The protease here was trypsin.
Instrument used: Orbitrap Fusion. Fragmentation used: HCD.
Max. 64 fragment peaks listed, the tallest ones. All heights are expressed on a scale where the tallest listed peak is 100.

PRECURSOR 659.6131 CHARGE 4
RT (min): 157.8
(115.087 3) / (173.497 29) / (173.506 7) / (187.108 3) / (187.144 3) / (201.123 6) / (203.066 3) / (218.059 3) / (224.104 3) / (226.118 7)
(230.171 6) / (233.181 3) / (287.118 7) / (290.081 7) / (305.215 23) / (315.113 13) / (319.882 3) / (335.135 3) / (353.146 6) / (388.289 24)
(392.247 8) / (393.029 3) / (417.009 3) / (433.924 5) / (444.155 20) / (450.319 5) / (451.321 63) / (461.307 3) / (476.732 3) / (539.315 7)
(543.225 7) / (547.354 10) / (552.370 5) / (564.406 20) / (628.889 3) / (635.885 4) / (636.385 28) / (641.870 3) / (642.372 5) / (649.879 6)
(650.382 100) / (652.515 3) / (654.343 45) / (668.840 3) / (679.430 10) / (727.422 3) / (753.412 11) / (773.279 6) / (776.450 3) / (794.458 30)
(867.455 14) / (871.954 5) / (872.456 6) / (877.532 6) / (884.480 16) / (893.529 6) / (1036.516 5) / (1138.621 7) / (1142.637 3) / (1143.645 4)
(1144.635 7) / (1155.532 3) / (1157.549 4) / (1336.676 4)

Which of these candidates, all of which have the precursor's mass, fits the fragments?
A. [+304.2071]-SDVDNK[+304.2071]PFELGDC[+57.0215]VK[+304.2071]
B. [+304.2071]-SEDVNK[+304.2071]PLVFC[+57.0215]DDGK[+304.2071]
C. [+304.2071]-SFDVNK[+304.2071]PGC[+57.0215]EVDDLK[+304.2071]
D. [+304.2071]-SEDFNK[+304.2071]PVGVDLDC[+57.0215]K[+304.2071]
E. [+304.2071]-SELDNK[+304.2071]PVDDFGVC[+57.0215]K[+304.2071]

[+304.2071]-SFDVNK[+304.2071]PGC[+57.0215]EVDDLK[+304.2071] (C). The number of matched b and y ions is 2 for A, 2 for B, 16 for C, 2 for D and 2 for E.

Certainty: confident, 99%
Fragment assignments:
GC[+57.0215] internal 218.059
C[+57.0215]E internal 290.081
cleaved tag 305.215
PGC[+57.0215] internal 315.113
b1 392.247
PGC[+57.0215]E internal 444.155
y1 451.321
b2 539.315
PGC[+57.0215]EV internal 543.225
NK[+304.2071] internal 547.354
y2 564.406
b6-NH3 2+ 641.870
b6-NH3 2+ M+1 642.372
b6 2+ 650.382
b3 654.343
y9 2+ 668.840
y3 679.430
b8 2+ 727.422
b4 753.412
y4-H2O 776.450
y4 794.458
b5 867.455
b10 2+ 871.954
b10 2+ M+1 872.456
y5 893.529
b13 2+ 1036.516
y9 1336.676